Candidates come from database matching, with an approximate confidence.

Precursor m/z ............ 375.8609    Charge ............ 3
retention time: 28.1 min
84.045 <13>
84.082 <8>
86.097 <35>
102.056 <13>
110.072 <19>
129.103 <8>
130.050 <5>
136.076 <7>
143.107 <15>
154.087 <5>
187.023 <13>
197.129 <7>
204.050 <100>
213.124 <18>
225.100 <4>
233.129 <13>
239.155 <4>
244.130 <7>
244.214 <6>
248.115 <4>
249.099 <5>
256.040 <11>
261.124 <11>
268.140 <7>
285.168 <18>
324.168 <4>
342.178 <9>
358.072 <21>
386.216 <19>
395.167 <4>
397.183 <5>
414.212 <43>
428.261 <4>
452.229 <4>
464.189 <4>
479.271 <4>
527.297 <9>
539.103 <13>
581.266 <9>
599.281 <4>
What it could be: {"RQELEQHSV": "almost certain, 99%"}
Mods: none
Molecular formula: C46H76N16O17
Calculated monoisotopic mass: 1124.5574 Da
Taxon: Homo sapiens
Stretches of unproven order: R1-Q2, E5-Q6, H7-V9
Fragment annotation:
y(3) 342.178
y(5) 599.281
b(2) 285.168
b(3) 414.212
b(4) 527.297
y(3)-H2O 324.168
y(4)-H2O 452.229
y(5)-H2O 581.266
b(2)-NH3 268.140
b(3)-NH3 397.183
a(3) 386.216
EQH internal 395.167
imm E-H2O 84.045
imm L/I 86.097
imm E 102.056
imm H 110.072

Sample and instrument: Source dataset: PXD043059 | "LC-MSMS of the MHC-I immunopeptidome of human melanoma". Sample species: Homo sapiens. Conditions of this sample: extract: MHC class I immunoprecipitated peptides. The peptides were analyzed without enzymatic digestion. Spectra from orbitrap.